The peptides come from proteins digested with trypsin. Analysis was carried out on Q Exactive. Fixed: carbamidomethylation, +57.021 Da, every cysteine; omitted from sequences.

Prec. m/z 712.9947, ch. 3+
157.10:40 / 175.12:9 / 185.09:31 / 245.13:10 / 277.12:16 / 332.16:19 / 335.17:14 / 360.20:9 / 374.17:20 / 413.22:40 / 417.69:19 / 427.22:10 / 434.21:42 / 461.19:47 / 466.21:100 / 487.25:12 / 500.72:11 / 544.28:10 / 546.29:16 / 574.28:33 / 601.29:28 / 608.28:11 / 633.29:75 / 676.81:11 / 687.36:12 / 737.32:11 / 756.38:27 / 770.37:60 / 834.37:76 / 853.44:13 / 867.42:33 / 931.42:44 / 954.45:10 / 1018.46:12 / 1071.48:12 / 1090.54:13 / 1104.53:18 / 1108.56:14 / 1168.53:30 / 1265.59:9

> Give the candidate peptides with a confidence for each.
SPFEIISPPAS(+79.97)PPEM(+15.99)TGQR (prob. 98%)

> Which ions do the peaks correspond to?
466.21 y8^2, 834.37 y7, 633.29 y12-H3PO4^2, 770.37 y7-CH4SO, 461.19 b4, 931.42 y8, 434.21 y8-CH4SO^2, 157.10 a2, 867.42 y8-CH4SO, 574.28 b5, 185.09 b2, 1168.53 y11-H3PO4, 756.38 b7-H2O, 374.17 internal PFE, 417.69 y7^2, 332.16 b3, 277.12 internal FE, 546.29 a5, 1108.56 b11-H3PO4, 853.44 b8-H2O, 487.25 internal PFEI, 687.36 b6, 1071.48 y10-H3PO4, 500.72 y9-H3PO4^2, 737.32 y6, 676.81 y13-H3PO4^2, 608.28 y5, 544.28 y5-CH4SO, 245.13 internal PF, 360.20 y3, 1265.59 y12-H3PO4, 175.12 y1